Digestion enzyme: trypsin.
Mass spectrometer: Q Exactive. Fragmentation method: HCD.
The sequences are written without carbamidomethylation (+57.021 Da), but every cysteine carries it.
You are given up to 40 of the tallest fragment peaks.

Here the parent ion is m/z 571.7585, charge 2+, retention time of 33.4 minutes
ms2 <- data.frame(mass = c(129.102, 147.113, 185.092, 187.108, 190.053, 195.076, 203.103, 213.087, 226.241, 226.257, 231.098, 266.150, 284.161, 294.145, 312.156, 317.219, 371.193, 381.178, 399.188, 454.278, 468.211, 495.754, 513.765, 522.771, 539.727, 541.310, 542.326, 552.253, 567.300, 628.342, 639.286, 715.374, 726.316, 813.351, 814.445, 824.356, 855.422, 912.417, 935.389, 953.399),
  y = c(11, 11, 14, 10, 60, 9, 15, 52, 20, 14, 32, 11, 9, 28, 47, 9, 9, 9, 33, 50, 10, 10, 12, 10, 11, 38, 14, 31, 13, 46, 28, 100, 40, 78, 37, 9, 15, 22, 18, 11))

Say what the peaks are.
y(4) at 552.253, y(5) at 639.286, y(6) at 726.316, y(7) at 813.351, y(8) at 912.417, b(2) at 231.098, y(4)-H3PO4 at 454.278, y(5)-H3PO4 at 541.310, y(6)-H3PO4 at 628.342, y(7)-H3PO4 at 715.374, y(8)-H3PO4 at 814.445, b(2)-H2O at 213.087, b(3)-H2O at 312.156, b(4)-H2O at 399.188, a(2) at 203.103, parent-H3PO4++ at 522.771, internal SP at 185.092, internal VS at 187.108

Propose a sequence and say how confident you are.
ETVSSSPLS(ph)R - very high, 99%

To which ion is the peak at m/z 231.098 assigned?
m/z 231.098: b(2), the first 2 residues (ET), charge 1+.

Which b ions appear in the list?
b2.

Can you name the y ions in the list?
y4, y5, y6, y7 and y8.

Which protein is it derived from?
J domain-containing protein required for chloroplast accumulation response 1 (JAC1, Q9C9Q4), residues 161 to 170; number of other genes with the same peptide: 2.